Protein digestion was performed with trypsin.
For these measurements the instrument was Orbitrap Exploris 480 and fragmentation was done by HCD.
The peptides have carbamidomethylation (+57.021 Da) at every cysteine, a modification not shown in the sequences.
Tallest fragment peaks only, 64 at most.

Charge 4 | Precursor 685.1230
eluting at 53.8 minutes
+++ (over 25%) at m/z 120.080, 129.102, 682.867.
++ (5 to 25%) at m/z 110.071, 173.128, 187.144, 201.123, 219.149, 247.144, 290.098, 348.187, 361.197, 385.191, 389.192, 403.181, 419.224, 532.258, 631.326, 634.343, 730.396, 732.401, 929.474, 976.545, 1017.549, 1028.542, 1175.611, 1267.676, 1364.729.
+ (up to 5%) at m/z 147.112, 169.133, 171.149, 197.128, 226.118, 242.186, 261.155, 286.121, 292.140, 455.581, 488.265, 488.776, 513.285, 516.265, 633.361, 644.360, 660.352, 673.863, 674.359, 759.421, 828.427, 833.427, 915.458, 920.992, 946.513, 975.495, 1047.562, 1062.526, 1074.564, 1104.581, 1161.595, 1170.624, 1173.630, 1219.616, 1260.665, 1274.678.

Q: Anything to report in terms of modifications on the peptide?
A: None.

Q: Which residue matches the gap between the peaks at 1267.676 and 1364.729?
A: The residue mass of proline (P) is 97.053, which matches the gap of 97.053.

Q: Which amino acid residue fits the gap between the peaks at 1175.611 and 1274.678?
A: The distance between the peaks is 99.067, which fits the residue mass of valine (V), 99.068.

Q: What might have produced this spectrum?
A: ISSDLKPGMVFVVPPGHPFVTIASNK
P(correct): 99%

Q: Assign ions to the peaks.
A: 110.071 -> Imm-H, 120.080 -> Imm-F, 129.102 -> y1-H2O, 147.112 -> y1, 169.133 -> internal VP-CO, 173.128 -> a2, 197.128 -> internal VP, 201.123 -> b2, 219.149 -> internal VF-CO, 242.186 -> internal LK, 247.144 -> internal VF, 261.155 -> y2, 286.121 -> internal PGM, 290.098 -> internal SSD, 292.140 -> internal PGH, 348.187 -> y3, 385.191 -> internal PGMV, 389.192 -> internal PPGH, 403.181 -> b4, 419.224 -> y4, 455.581 -> y13³⁺, 488.776 -> y9²⁺, 516.265 -> b5, 532.258 -> internal PGMVF, 631.326 -> internal PGMVFV, 633.361 -> y6, 634.343 -> y12²⁺, 644.360 -> b6, 673.863 -> y13-H2O²⁺, 674.359 -> y13-NH3²⁺, 682.867 -> y13²⁺, 732.401 -> y14²⁺, 920.992 -> b18-H2O²⁺, 929.474 -> b9, 976.545 -> y9, 1028.542 -> b10, 1047.562 -> y20²⁺, 1170.624 -> y11, 1175.611 -> b11, 1260.665 -> y24-NH3²⁺, 1267.676 -> y12, 1274.678 -> b12, 1364.729 -> y13

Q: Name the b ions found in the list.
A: b2, b4, b5, b6, b9, b10, b11 and b12.

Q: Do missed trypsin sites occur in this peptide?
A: No site was missed.

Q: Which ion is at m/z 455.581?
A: Ion: y13³⁺. m/z: 455.581. Corresponds to the last 13 residues (PPGHPFVTIASNK), charge 3+.